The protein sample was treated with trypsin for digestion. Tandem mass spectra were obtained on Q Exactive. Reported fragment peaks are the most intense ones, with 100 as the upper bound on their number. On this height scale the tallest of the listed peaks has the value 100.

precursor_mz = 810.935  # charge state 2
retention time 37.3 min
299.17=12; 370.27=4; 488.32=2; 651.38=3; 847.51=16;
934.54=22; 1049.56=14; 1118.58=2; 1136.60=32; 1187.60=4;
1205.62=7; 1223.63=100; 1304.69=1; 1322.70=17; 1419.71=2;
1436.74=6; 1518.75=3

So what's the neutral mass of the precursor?
The neutral mass is 1619.855 Da, from (m/z − 1.00728) × 2.

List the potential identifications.
LANVSSDSPVYLSLR
Confidence in the match: firm, 99%

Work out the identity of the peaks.
299.17 b3; 488.32 y4; 651.38 y5; 847.51 y7; 934.54 y8; 1049.56 y9; 1118.58 y10-H2O; 1136.60 y10; 1205.62 y11-H2O; 1223.63 y11; 1304.69 y12-H2O; 1322.70 y12; 1419.71 y13-NH3; 1436.74 y13

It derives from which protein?
(thale cress) hypothetical protein (AT9943_LOCUS16979, A0A7G2F1J5), residues 455 to 469; it is shared, with other genes numbering 5.

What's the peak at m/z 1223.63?
That peak, m/z 1223.63, is y11: the last 11 residues (SSDSPVYLSLR), charge 1+.

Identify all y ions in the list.
y4, y5, y7, y8, y9, y10, y11, y12 and y13.

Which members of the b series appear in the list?
b3.